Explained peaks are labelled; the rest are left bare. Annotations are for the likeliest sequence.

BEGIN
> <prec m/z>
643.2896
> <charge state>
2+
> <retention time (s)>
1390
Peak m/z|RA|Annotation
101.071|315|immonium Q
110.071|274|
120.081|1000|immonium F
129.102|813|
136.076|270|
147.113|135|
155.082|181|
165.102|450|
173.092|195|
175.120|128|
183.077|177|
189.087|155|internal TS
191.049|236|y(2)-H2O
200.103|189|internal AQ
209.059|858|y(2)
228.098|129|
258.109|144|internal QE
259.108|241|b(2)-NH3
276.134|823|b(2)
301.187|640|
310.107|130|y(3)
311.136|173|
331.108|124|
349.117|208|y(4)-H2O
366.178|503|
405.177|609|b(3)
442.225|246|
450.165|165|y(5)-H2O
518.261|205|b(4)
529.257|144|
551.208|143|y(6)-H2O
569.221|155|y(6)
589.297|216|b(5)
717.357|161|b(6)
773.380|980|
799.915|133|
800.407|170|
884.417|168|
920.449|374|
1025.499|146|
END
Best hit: FQELAQTTGTSC - 0.99
Modified residues: none
Elemental formula: C53H84N14O21S
Monoisotopic mass: 1284.5656 Da
Mass error: -0.8 ppm
Protein match: Branched-chain-amino-acid aminotransferase (ilvE, B2UQ25)
Residues: 277-288
Observed mass: 1284.565 Da

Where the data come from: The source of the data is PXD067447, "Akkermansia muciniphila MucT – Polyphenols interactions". The sample originates from Akkermansia muciniphila ATCC BAA-835. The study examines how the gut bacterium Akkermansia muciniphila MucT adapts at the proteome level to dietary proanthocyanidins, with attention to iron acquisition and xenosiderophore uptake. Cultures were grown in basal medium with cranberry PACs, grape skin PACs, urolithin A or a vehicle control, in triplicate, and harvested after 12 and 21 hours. Sample conditions: strain: MucT (ATCC BAA-835); material: cells; medium: basal medium; treatment: vehicle control; time: 12 h. The protease here was trypsin. MS2 spectra: HCD, acquired on Orbitrap Exploris 480.